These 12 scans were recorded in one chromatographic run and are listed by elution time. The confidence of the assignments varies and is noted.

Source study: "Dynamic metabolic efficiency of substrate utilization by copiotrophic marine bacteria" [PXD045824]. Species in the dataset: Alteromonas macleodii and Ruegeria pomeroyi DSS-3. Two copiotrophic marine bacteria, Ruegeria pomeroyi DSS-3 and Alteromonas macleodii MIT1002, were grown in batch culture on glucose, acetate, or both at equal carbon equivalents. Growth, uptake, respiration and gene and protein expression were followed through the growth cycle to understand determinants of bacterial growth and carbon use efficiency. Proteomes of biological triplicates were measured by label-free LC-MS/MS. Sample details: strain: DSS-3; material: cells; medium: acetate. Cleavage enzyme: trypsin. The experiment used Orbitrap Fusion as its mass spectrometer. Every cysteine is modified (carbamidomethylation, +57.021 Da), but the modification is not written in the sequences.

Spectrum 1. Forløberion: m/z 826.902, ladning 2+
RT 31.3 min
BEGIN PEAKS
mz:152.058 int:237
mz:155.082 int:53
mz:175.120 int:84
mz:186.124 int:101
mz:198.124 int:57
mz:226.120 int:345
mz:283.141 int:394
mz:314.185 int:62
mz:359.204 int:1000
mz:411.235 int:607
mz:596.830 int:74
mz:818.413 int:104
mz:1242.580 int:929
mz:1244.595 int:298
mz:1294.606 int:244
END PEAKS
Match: unknown

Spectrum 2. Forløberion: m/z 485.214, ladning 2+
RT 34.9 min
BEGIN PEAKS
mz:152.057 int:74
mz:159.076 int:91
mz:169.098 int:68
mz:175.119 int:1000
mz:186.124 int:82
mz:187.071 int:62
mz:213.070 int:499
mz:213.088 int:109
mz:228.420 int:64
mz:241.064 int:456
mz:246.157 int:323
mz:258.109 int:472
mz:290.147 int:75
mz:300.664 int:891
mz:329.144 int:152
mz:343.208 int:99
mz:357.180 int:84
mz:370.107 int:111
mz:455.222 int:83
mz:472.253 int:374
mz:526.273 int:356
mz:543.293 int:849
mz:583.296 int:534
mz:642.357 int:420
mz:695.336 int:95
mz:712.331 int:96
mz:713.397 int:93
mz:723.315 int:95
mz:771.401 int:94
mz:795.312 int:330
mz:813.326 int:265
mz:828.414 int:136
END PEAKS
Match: unassigned

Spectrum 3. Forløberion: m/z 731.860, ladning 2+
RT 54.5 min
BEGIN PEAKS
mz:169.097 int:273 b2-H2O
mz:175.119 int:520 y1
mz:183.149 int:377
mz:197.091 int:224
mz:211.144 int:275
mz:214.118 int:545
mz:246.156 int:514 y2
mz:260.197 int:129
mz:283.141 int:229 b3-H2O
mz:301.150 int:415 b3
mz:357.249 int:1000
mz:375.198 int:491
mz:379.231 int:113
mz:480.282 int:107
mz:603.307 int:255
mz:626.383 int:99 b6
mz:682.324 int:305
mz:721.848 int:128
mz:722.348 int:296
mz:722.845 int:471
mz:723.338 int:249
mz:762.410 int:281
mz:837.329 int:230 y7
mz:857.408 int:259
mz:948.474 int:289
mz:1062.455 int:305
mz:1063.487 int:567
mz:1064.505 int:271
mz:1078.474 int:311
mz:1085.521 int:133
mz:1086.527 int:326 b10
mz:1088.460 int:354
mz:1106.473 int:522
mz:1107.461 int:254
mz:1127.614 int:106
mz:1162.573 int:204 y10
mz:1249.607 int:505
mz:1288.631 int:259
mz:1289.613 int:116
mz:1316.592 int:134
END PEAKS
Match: SVNVLLSDEEMAR - 0.55; else something unlisted - 0.45
Probable co-eluting peptide: RAEGIQSDLDEAR/2 at m/z 730.36, with y3 375.198, y5 603.307, b8 857.408, b10 1085.521

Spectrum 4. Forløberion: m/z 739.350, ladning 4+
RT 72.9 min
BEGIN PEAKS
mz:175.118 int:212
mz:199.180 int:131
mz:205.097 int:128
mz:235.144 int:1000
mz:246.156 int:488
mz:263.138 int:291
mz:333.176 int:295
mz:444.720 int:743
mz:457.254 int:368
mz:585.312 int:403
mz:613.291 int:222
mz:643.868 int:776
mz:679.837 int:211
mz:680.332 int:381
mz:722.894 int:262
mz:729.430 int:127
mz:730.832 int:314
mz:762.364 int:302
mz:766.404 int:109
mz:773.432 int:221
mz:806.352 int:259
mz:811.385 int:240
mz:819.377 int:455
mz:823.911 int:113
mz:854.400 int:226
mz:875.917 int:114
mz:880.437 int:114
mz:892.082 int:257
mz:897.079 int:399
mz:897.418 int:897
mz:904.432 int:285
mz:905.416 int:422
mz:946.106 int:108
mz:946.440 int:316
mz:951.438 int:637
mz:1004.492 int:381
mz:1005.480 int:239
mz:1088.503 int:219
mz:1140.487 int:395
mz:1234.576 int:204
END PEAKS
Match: unidentified

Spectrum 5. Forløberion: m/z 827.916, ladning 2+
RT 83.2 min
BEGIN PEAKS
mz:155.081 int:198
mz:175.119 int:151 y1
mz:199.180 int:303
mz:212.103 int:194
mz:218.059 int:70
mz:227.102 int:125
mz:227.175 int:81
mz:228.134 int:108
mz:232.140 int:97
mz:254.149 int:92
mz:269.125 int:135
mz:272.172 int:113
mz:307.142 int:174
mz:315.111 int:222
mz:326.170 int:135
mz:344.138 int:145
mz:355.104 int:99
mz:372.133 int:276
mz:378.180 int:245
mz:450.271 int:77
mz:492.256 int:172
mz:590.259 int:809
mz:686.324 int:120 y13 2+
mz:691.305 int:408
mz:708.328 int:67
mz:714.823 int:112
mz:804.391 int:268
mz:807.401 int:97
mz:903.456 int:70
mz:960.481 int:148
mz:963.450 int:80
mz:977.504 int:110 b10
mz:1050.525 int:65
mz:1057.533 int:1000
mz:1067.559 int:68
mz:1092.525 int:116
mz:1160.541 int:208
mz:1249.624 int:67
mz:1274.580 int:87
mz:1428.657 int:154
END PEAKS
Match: IVAETSGFTAAMVMAR - 0.45; else something unlisted - 0.55
Probable co-eluting peptide: MATTGVDGIVTDYPGR/2 at m/z 826.90, with y2 232.140, y4 492.256, y6 708.328, y7 807.401, y10 1092.525

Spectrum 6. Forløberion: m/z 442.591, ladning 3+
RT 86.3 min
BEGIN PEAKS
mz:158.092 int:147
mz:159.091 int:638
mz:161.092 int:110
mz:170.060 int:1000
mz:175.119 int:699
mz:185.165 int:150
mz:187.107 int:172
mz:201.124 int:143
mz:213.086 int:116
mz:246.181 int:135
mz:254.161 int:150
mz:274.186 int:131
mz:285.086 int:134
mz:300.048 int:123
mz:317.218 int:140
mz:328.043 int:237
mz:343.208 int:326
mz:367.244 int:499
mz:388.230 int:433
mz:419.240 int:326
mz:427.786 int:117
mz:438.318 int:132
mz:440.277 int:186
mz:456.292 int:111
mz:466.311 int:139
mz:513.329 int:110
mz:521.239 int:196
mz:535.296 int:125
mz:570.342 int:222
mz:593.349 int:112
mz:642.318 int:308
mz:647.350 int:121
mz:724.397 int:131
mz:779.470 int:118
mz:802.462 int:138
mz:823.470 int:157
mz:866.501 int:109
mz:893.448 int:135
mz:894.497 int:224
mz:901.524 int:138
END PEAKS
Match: not identified

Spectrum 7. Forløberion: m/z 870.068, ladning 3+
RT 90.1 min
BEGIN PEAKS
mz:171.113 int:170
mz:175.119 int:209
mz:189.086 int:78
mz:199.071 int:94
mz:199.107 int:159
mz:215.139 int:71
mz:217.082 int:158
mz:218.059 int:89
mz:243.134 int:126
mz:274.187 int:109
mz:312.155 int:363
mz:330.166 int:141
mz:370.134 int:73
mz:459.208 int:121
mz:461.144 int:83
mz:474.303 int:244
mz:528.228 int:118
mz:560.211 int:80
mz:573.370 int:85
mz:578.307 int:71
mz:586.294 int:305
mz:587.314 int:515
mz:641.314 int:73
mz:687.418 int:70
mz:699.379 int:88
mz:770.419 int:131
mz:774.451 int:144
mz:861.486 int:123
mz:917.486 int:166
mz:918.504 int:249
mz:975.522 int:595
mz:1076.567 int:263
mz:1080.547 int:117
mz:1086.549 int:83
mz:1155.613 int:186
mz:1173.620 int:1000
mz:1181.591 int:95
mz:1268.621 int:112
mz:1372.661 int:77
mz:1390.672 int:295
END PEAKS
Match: none found

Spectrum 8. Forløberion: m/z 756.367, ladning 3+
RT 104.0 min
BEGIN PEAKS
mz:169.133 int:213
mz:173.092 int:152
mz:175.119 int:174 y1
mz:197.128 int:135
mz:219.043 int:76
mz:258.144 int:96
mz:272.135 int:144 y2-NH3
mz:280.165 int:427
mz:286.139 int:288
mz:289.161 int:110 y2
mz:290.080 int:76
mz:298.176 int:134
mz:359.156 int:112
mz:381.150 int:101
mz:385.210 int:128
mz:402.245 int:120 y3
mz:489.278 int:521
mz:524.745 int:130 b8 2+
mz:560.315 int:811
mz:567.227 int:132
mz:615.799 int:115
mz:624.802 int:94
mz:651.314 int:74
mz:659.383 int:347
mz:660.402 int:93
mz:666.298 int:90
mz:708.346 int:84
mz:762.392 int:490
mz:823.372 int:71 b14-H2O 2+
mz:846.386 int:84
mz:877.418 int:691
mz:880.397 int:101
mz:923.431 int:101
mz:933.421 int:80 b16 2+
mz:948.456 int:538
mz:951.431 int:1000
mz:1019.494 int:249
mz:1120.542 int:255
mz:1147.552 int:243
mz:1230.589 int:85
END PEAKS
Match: NRRIFDMDGNDVTETTLNR - 0.60; else something unlisted - 0.40

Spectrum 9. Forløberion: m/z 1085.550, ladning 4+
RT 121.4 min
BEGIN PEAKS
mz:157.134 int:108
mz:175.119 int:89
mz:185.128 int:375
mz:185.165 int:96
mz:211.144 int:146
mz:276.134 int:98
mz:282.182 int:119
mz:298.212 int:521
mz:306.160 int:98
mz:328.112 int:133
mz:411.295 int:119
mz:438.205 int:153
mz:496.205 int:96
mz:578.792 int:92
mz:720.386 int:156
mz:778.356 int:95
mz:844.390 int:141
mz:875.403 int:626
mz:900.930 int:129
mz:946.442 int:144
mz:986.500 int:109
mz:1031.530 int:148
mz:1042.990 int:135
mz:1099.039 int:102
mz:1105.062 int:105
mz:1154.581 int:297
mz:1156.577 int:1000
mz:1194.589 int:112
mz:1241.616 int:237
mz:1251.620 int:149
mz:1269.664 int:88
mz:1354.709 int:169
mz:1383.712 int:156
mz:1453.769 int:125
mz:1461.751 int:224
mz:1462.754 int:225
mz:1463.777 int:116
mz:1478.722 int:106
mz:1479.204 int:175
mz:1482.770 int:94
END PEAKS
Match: unassigned
Some peaks fit a peptide that may have been co-isolated: VIGGYNGGDITFPDDPALVLSPAEHPYLAEK/3 at m/z 1085.88, with y8 986.500, y10 1154.581, y11 1241.616, y12 1354.709, y13 1453.769

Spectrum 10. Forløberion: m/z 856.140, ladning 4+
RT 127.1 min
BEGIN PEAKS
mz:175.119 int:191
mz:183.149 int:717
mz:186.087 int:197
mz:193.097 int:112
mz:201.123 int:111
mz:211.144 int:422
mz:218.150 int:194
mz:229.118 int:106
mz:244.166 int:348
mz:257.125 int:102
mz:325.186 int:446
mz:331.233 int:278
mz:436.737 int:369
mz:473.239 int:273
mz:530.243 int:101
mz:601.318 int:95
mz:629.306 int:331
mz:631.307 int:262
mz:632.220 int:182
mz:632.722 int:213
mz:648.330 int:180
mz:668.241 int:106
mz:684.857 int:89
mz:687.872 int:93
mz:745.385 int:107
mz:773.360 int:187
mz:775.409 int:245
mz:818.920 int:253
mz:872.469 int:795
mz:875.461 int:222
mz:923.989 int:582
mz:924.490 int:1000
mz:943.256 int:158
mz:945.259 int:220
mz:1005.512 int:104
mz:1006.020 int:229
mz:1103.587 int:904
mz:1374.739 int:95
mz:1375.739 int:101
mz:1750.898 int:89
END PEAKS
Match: no peptide assigned

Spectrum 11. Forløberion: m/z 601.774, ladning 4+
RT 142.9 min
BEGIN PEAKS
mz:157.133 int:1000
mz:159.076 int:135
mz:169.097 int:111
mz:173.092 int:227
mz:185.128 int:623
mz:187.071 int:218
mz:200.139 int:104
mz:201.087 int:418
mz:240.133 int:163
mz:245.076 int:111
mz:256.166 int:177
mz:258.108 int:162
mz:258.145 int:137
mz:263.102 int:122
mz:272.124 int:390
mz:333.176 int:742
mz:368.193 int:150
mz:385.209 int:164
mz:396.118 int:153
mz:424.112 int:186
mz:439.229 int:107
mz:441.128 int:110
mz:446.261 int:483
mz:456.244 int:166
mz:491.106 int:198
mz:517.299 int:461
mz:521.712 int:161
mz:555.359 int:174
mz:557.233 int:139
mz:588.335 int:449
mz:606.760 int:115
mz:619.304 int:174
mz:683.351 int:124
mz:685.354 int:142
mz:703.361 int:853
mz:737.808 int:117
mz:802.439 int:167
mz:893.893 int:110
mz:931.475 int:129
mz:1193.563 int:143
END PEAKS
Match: unknown

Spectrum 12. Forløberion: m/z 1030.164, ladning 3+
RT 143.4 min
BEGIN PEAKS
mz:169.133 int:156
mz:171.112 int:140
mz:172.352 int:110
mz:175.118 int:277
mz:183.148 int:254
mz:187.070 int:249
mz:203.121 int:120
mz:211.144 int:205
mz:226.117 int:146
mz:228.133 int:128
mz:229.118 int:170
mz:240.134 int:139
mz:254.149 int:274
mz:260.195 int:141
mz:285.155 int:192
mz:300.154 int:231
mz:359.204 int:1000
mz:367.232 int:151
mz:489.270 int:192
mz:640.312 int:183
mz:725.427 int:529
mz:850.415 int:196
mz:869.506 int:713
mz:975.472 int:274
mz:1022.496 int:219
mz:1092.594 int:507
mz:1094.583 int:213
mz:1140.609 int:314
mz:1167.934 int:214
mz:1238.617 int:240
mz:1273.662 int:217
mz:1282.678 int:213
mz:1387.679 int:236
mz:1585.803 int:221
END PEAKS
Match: no reliable match